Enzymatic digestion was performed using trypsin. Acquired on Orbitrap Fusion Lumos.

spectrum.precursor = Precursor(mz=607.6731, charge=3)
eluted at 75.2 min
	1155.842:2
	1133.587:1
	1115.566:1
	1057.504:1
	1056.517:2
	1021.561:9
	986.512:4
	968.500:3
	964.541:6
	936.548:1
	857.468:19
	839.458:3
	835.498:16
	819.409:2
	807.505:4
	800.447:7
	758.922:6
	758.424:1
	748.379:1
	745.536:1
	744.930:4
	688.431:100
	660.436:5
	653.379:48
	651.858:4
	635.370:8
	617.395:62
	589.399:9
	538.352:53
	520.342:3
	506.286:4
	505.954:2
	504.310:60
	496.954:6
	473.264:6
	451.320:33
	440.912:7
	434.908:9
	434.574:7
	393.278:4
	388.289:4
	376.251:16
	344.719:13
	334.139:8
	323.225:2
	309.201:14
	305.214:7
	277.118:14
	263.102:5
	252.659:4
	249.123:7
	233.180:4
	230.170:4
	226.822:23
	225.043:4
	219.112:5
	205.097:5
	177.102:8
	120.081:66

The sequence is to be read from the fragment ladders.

In neutral form, the 3+ precursor at m/z 607.6731 has a mass of 1819.997 Da.

y series read C-terminus first; origin at water plus a proton (19.018):
y1 451.320: +432.302 = K(+304.21)
y2 538.352: +87.032 = S
y3 653.379: +115.027 = D
y4 800.447: +147.068 = F
y5 857.468: +57.021 = G
y6 986.512: +129.044 = E
y7 1133.587: +147.075 = F
Last y -> MH+ (whole peptide): 687.42 = a stretch of undetermined residues

In the b series, reading runs from the N-terminus and begins at a proton (1.007):
b1 376.251: +375.244 = A with the terminal +304.21
b2 504.310: +128.059 = Q
b3 617.395: +113.085 = L/I
b4 688.431: +71.036 = A
b5 835.498: +147.067 = F
b6 964.541: +129.043 = E
b7 1021.561: +57.020 = G

Peptide matched to the spectrum: [TMTpro]-AQLAFEGFDSK[TMTpro], computed mass 1819.997 Da. Telling L from I takes more than these masses.

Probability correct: 0.99
Explained peaks:
- 451.320: y1 +K[TMTpro]
- 538.352: y2 +S
- 653.379: y3 +D
- 800.447: y4 +F
- 857.468: y5 +G
- 986.512: y6 +E
- 1133.587: y7 +F
- 376.251: b1 +[TMTpro]-A
- 504.310: b2 +Q
- 617.395: b3 +L
- 688.431: b4 +A
- 835.498: b5 +F
- 964.541: b6 +E
- 1021.561: b7 +G
- 520.342: y2-H2O
- 635.370: y3-H2O
- 839.458: y5-H2O
- 968.500: y6-H2O
- 1115.566: y7-H2O
- 589.399: a3
- 660.436: a4
- 807.505: a5
- 936.548: a6
- 177.102: internal GF-CO
- 205.097: internal GF
- 219.112: internal AF
- 249.123: internal FE-CO
- 263.102: internal FD
- 277.118: internal FE
- 334.139: internal FEG
- 120.081: imm. F
- 305.214: cleaved tag